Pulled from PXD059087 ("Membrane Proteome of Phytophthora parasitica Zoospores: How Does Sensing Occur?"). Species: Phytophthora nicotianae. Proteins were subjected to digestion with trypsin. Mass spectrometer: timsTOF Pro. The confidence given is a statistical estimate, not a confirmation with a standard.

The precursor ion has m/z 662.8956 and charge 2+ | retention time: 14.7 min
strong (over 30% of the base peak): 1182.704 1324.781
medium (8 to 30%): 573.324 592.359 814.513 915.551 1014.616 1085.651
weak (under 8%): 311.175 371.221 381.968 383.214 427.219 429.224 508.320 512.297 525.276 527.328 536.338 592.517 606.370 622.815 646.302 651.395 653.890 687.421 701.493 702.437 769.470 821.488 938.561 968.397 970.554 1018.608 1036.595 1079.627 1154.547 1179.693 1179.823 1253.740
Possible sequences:
* AAPAVTLKPTEVK (almost certain, 99%)
Elemental formula: C60H105N15O18
Theoretical neutral mass: 1323.7762 Da
Precursor error: +0.3 ppm
Explained intensity: 71%
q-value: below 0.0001
Stretches of unproven order: L7-K8, P9-E11, V12-K13
Fragment annotation: y11 at 1182.704; precursor at 1324.781; y8 at 915.551; y5 at 573.324; y9 at 1014.616; y7 at 814.513; y10 at 1085.651; y12 at 1253.740; b11 at 1079.627; precursor-H2O^2+ at 653.890; b7-H2O at 606.370; b4 at 311.175; int. PTEV at 427.219